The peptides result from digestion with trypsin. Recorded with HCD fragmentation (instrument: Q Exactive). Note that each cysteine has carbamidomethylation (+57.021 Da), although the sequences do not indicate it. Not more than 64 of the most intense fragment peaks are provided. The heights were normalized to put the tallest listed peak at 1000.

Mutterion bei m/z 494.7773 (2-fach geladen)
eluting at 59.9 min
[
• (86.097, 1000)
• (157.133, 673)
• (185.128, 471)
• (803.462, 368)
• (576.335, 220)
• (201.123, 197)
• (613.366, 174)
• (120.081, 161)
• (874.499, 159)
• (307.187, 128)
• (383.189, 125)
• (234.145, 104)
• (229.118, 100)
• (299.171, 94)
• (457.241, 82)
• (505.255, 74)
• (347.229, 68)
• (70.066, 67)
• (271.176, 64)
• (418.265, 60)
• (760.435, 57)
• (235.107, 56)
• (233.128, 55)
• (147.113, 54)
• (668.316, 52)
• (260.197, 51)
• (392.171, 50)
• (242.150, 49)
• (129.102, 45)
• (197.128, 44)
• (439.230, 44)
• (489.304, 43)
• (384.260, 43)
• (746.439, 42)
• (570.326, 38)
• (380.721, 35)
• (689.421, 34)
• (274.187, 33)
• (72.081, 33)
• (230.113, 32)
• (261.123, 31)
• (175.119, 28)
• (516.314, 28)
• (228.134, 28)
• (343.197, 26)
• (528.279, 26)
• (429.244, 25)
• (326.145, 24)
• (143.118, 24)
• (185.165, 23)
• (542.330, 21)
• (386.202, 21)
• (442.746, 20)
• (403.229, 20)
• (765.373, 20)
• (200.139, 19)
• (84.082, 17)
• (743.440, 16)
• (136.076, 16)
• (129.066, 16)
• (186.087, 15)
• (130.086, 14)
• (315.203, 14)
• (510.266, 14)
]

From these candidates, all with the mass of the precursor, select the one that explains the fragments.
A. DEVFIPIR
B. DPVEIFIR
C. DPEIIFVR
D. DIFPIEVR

Answer: D (DIFPIEVR). b and y ions matched in the spectrum: 1 for A, 1 for B, 2 for C and 9 for D.

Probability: 99%
Ions assigned:
86.097	L/I immonium
201.123	a2
613.366	y5
120.081	F immonium
307.187	y5++
229.118	b2
70.066	P immonium
760.435	y6
380.721	y6++
274.187	y2
72.081	V immonium
175.119	y1
516.314	y4
386.202	y3-NH3
403.229	y3